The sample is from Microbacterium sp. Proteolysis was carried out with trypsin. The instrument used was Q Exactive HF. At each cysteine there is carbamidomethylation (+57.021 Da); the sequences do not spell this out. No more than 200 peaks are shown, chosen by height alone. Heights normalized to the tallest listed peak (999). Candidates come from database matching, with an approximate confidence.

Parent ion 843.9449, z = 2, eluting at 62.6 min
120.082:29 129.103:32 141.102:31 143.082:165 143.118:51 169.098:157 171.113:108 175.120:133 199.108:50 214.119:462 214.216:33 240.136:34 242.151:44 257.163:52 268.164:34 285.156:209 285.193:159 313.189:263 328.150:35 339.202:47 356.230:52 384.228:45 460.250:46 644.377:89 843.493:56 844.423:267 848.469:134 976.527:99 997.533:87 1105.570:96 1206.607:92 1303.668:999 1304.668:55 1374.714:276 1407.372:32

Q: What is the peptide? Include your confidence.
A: AAAVAPTEQGFLAGVER, near certain

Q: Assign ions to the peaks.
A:
1303.67  y12
214.12  b3
1374.71  y13
313.19  b4
143.08  b2
285.19  a4
169.10  internal AP
848.47  y8
175.12  y1
171.11  internal AV
976.53  y9
1105.57  y10
1206.61  y11
644.38  y6
1304.67  y12 isotope
356.23  a5
143.12  internal AV-CO
199.11  internal PT
339.20  internal AVAP
460.25  y4
384.23  b5
242.15  internal AAV
328.15  internal PTE
141.10  internal AP-CO
120.08  imm F

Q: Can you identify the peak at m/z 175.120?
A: The peak at m/z 175.120 belongs to y1, i.e. the last residue (R), charge 1+.

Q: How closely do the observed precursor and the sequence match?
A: The deviation from the calculated m/z of 843.9441 is +0.9 ppm.

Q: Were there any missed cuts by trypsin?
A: Missed sites: 0.

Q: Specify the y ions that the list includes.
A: y1, y4, y6, y8, y9, y10, y11, y12 and y13.